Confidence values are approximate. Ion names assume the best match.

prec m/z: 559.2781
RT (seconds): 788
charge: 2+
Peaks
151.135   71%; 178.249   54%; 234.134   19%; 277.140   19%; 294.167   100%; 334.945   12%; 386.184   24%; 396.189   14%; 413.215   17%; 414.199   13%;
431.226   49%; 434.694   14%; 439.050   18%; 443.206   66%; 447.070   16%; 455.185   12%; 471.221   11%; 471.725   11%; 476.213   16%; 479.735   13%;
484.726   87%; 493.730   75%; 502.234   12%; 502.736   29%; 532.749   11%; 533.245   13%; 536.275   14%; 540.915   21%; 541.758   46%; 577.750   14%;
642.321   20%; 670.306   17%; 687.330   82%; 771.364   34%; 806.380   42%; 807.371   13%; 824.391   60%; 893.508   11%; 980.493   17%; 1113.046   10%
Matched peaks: [(687.330, "y6"), (824.391, "y7 +H"), (980.493, "y8 +R"), (294.167, "b2 +HR"), (431.226, "b3 +H"), (642.321, "b5 +PN"), (771.364, "b6 +E"), (386.184, "b6(2+)"), (443.206, "b7(2+) +N"), (493.730, "b8(2+) +T"), (670.306, "y6-NH3"), (806.380, "y7-H2O"), (277.140, "b2-NH3"), (413.215, "b3-H2O"), (414.199, "b3-NH3"), (434.694, "b7-NH3(2+)"), (484.726, "b8-H2O(2+)"), (455.185, "int(PNEN)")]
First choice: HRHPNENTL - secure
PTMs: none
Chemical formula: C46H72N18O15
Calculated monoisotopic mass: 1116.5425 Da
Mass error: -0.7 ppm
Intensity explained: 62%
Protein match: DNA polymerase zeta catalytic subunit (REV3L, O60673)
Precursor neutral mass: 1116.542 Da

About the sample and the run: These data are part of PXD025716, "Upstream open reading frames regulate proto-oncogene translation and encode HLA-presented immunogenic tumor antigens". The specimen is from Homo sapiens. Sample details: material: CD34-enriched hematopoietic progenitor cells from mobilized blood; clinical group: benign (no hematological malignancy); extract: HLA class I peptides (W6/32 immunoaffinity); method: nano-LC-MS/MS, Orbitrap Fusion Lumos, CID, positive. Take into account that no protease digestion was applied to these peptides. Ions fragmented via CID.